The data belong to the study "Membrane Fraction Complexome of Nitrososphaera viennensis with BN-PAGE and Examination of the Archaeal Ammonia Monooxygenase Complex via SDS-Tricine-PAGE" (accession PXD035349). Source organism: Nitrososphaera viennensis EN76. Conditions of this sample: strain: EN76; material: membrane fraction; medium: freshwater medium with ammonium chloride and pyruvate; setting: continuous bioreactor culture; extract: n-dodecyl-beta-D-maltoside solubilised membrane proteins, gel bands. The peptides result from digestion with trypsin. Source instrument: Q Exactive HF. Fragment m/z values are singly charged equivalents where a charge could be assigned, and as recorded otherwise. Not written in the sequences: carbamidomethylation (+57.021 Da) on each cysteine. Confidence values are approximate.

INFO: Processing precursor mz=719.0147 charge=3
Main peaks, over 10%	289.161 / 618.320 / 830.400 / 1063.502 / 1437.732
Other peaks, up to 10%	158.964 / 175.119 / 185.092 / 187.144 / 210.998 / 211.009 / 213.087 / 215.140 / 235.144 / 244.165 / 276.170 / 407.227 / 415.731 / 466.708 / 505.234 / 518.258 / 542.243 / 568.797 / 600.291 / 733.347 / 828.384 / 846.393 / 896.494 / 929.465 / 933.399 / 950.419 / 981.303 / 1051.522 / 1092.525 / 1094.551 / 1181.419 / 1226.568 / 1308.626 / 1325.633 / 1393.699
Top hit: unknown